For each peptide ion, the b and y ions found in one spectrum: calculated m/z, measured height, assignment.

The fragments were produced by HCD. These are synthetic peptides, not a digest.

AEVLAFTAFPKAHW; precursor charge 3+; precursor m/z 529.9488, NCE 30
201.087 / 100 [b2]
205.097 / 6 [y1]
300.155 / 27 [b3]
319.674 / 2 [y5++]
342.156 / 12 [y2]
393.208 / 6 [y6++]
413.193 / 5 [y3]
413.239 / 3 [b4]
428.727 / 3 [y7++]
479.251 / 15 [y8++]
552.785 / 36 [y9++]
588.303 / 51 [y10++]
638.341 / 50 [y5]
644.846 / 31 [y11++]
694.380 / 21 [y12++]
758.901 / 3 [y13++]
785.409 / 25 [y6]
856.446 / 23 [y7]
957.494 / 29 [y8]
1104.562 / 10 [y9]
1175.600 / 11 [y10]

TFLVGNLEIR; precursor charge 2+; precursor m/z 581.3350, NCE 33
175.119 / 7 [y1]
249.123 / 91 [b2]
288.203 / 13 [y2]
362.207 / 29 [b3]
417.246 / 5 [y3]
461.276 / 1 [b4]
530.330 / 4 [y4]
644.373 / 9 [y5]
701.394 / 100 [y6]
800.462 / 80 [y7]
913.547 / 69 [y8]
1060.615 / 1 [y9]

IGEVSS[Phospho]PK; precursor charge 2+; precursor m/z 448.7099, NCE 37
147.113 / 49 [y1]
171.113 / 50 [b2]
244.166 / 100 [y2]
300.155 / 20 [b3]
411.164 / 8 [y3]
498.196 / 12 [y4]
597.264 / 15 [y5]
726.307 / 4 [y6]
783.328 / 54 [y7]

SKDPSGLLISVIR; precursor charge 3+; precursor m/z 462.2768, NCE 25
175.119 / 3 [y1]
216.134 / 2 [b2]
237.655 / 1 [y4++]
288.203 / 7 [y2]
294.197 / 12 [y5++]
331.161 / 2 [b3]
343.179 / 9 [b7++]
350.739 / 3 [y6++]
387.271 / 15 [y3]
399.721 / 10 [b8++]
456.263 / 4 [b9++]
474.303 / 100 [y4]
499.779 / 2 [b10++]
515.246 / 1 [b5]
572.267 / 14 [b6]
587.388 / 66 [y5]
685.352 / 51 [b7]
700.472 / 16 [y6]
798.436 / 38 [b8]
911.520 / 1 [b9]

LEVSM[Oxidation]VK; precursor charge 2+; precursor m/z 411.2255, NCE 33
147.113 / 34 [y1]
243.134 / 71 [b2]
246.181 / 20 [y2]
290.162 / 3 [y5++]
393.217 / 15 [y3]
480.249 / 53 [y4]
579.317 / 100 [y5]
708.360 / 41 [y6]

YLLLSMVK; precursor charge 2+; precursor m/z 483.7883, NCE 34
147.113 / 13 [y1]
246.181 / 23 [y2]
277.155 / 41 [b2]
377.222 / 12 [y3]
390.239 / 4 [b3]
464.254 / 37 [y4]
577.338 / 39 [y5]
690.422 / 100 [y6]
803.506 / 23 [y7]

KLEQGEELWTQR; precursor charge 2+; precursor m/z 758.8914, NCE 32
175.119 / 24 [y1]
242.186 / 23 [b2]
303.178 / 10 [y2]
371.229 / 24 [b3]
404.225 / 35 [y3]
499.287 / 5 [b4]
573.781 / 2 [y9++]
590.305 / 38 [y4]
638.302 / 2 [y10++]
685.352 / 6 [b6]
694.844 / 2 [y11++]
703.389 / 35 [y5]
814.394 / 8 [b7]
832.431 / 36 [y6]
927.478 / 7 [b8]
961.474 / 18 [y7]
1018.495 / 97 [y8]
1113.557 / 5 [b9]
1146.554 / 59 [y9]
1214.605 / 2 [b10]
1275.596 / 100 [y10]
1342.664 / 2 [b11]
1388.680 / 55 [y11]